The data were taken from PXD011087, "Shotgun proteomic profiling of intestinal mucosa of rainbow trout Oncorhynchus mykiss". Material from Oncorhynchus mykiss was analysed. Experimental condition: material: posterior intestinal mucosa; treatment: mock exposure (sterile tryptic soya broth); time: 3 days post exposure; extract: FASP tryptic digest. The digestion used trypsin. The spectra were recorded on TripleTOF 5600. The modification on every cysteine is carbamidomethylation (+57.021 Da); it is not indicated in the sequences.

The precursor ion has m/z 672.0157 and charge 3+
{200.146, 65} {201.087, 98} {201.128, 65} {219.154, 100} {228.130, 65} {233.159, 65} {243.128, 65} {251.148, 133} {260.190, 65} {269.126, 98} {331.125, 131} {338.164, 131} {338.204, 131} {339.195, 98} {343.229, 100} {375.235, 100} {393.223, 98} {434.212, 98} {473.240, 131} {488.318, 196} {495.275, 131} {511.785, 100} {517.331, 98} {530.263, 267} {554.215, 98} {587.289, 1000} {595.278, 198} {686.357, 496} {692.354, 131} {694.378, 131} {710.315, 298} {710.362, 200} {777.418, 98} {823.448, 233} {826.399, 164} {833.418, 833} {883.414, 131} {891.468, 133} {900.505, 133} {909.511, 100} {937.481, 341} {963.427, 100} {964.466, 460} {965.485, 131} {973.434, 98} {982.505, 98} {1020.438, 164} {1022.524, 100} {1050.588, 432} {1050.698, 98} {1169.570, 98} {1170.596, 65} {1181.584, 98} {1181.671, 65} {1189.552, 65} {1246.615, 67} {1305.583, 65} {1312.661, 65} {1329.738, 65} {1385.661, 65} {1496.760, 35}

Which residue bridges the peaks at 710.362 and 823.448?
Taking the difference yields 113.086, in agreement with leucine or isoleucine (L/I), residue mass 113.084.

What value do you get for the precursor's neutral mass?
2013.025 Da, which is the difference m/z − 1.00728 multiplied by 3.

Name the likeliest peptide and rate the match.
LMHLSQLNIMFVGGPNSR - confident

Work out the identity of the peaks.
mz,ion
251.15,internal HL
269.13,internal GPN
473.24,y4
495.28,b4
530.26,y5
587.29,y6
686.36,y7
692.35,b6-H2O
710.36,b6
823.45,b7
833.42,y8
937.48,b8
964.47,y9
1050.59,b9

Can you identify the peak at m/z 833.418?
m/z 833.418 is labelled y8, which refers to the last 8 residues (FVGGPNSR), charge 1+.

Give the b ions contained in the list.
b4, b6, b7, b8 and b9.

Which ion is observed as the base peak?
The signal at m/z 587.289 is annotated y6: the last 6 residues (GGPNSR), charge 1+.